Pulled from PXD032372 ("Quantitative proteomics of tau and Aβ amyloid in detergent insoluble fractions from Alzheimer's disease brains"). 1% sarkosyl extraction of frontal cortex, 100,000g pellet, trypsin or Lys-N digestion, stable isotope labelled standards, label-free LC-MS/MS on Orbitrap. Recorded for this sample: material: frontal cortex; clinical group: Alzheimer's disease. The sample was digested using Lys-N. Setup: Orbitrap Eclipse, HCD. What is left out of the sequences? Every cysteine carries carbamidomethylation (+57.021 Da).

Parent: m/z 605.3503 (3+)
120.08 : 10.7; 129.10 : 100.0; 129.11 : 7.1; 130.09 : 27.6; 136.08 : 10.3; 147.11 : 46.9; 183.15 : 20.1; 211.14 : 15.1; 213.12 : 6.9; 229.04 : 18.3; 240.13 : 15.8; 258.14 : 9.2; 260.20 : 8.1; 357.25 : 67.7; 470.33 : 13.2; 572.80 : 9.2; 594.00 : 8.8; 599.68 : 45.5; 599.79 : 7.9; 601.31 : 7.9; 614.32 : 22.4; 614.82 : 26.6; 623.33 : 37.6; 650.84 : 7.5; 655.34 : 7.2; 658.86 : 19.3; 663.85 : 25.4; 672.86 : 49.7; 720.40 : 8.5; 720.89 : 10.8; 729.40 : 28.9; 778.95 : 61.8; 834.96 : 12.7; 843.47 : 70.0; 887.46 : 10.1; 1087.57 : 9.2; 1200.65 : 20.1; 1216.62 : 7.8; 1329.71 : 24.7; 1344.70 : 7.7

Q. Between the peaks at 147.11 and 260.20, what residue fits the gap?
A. The separation is 113.09, consistent with leucine or isoleucine (L/I) at residue mass 113.08.

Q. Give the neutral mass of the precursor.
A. 1813.029 Da, found by subtracting 1.00728 from the m/z and multiplying the difference by 3.

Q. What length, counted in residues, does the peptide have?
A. It has 16 residues.

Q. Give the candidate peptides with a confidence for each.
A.
#1 KESSIRSVQETVLPIK | 99%

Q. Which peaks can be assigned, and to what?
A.
- 129.10: y1-H2O
- 129.11: imm R
- 130.09: y1-NH3
- 147.11: y1
- 183.15: internal-LP-CO
- 211.14: internal-LP
- 240.13: b2-H2O
- 258.14: b2
- 260.20: y2
- 357.25: y3
- 470.33: y4
- 572.80: b10^2
- 599.68: p-NH3^3
- 614.32: b11-H2O^2
- 614.82: b11-NH3^2
- 623.33: b11^2
- 663.85: b12-H2O^2
- 672.86: b12^2
- 720.40: b13-H2O^2
- 720.89: b13-NH3^2
- 729.40: b13^2
- 778.95: y14^2
- 834.96: y15-NH3^2
- 843.47: y15^2
- 1344.70: b12